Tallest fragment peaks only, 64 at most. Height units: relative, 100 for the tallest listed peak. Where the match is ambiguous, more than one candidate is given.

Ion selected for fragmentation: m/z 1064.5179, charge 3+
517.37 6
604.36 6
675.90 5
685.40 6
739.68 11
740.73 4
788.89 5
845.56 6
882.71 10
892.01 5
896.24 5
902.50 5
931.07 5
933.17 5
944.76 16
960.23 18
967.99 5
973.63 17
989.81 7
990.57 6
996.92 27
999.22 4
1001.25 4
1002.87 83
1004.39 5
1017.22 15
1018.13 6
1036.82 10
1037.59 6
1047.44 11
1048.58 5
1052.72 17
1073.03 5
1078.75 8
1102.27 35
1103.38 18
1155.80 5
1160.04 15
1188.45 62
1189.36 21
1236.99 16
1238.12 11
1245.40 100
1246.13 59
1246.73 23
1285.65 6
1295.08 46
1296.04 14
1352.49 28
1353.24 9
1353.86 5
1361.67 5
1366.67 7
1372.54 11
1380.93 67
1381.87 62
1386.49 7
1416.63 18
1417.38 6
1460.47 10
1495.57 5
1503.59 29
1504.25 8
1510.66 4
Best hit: SVSSAGDVNGDGLDDLIVGAYQANLANKGDAGK
Match probability: 90%
Modifications: none
Theoretical neutral mass: 3190.5378 Da
Error: -1.9 ppm
Bond coverage: 13 of 32
Precursor neutral mass: 3190.532 Da
Stretches of unproven order: S1-V2, G10-D11, G12-L13, D14-L16, G19-K33
Peak identities: y15(2+) = 739.68 | y16(2+) = 788.89 | y17(2+) = 845.56 | y20(2+) = 1017.22 | y22(2+) = 1102.27 | y24(2+) = 1188.45 | y25(2+) = 1245.40 | y26(2+) = 1295.08 | y27(2+) = 1352.49 | y28(2+) = 1380.93 | y29(2+) = 1416.63 | y29(3+) = 944.76 | y30(3+) = 973.63 | y31(2+) = 1503.59 | y31(3+) = 1002.87 | b7 = 604.36 | y26-18(2+) = 1285.65 | b8-18 = 685.40 | b15-17 = 1372.54 | b24(2+) or y23(2+) = 1160.04

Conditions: Species in the dataset: Bathymodiolus thermophilus and Bathymodiolus azoricus. Sample conditions: material: gill tissue. enzyme=trypsin. Fragment m/z values are accurate only to about 0.5.